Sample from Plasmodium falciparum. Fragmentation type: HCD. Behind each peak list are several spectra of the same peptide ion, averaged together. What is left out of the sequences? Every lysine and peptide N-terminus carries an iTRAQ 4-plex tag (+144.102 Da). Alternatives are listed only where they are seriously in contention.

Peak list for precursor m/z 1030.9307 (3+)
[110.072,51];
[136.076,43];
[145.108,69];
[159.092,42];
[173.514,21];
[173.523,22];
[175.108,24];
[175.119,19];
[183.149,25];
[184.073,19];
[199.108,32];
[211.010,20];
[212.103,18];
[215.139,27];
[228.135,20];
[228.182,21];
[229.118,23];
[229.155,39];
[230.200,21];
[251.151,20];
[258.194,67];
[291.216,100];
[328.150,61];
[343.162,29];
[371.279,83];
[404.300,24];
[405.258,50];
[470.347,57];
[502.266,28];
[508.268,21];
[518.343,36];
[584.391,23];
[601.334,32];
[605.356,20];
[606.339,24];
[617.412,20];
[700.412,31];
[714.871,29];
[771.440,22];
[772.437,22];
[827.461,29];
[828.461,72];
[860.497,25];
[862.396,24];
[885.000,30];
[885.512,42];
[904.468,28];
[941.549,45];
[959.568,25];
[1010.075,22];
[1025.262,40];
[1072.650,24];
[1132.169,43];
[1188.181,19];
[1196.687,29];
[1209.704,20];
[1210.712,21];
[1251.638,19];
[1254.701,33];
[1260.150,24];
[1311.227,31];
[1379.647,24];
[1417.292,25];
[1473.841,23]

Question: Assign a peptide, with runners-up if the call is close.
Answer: IIVNDEPISEKELIHLVNEVLNK 99%

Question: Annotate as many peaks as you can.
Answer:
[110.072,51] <H immonium>;
[136.076,43] <unassigned>;
[145.108,69] <whole tag>;
[159.092,42] <unassigned>;
[173.514,21] <unassigned>;
[173.523,22] <unassigned>;
[175.108,24] <unassigned>;
[175.119,19] <unassigned>;
[183.149,25] <unassigned>;
[184.073,19] <unassigned>;
[199.108,32] <unassigned>;
[211.010,20] <unassigned>;
[212.103,18] <unassigned>;
[215.139,27] <unassigned>;
[228.135,20] <LN internal>;
[228.182,21] <unassigned>;
[229.118,23] <EV internal>;
[229.155,39] <unassigned>;
[230.200,21] <a1>;
[251.151,20] <IH internal>;
[258.194,67] <b1>;
[291.216,100] <y1>;
[328.150,61] <unassigned>;
[343.162,29] <VNE internal>;
[371.279,83] <b2>;
[404.300,24] <unassigned>;
[405.258,50] <y2>;
[470.347,57] <b3>;
[502.266,28] <unassigned>;
[508.268,21] <unassigned>;
[518.343,36] <y3>;
[584.391,23] <b4>;
[601.334,32] <unassigned>;
[605.356,20] <y9(2+)>;
[606.339,24] <unassigned>;
[617.412,20] <y4>;
[700.412,31] <unassigned>;
[714.871,29] <unassigned>;
[771.440,22] <unassigned>;
[772.437,22] <unassigned>;
[827.461,29] <unassigned>;
[828.461,72] <b6>;
[860.497,25] <y6>;
[862.396,24] <unassigned>;
[885.000,30] <b13(2+)>;
[885.512,42] <b13(2+)+i>;
[904.468,28] <unassigned>;
[941.549,45] <b14(2+)>;
[959.568,25] <y7>;
[1010.075,22] <b15(2+)>;
[1025.262,40] <p-NH3(3+)>;
[1072.650,24] <y8>;
[1132.169,43] <y17(2+)>;
[1188.181,19] <y18-NH3(2+)>;
[1196.687,29] <y18(2+)>;
[1209.704,20] <y9>;
[1210.712,21] <y9+i>;
[1251.638,19] <unassigned>;
[1254.701,33] <unassigned>;
[1260.150,24] <unassigned>;
[1311.227,31] <y20(2+)>;
[1379.647,24] <unassigned>;
[1417.292,25] <y22(2+)>;
[1473.841,23] <unassigned>

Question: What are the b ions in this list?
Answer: b1, b2, b3, b4, b6, b13, b14 and b15.

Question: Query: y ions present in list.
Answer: y1, y2, y3, y4, y6, y7, y8, y9, y17, y18, y20 and y22.

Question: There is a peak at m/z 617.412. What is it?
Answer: Ion: y4. m/z: 617.412. Corresponds to the last 4 residues (VLNK), charge 1+.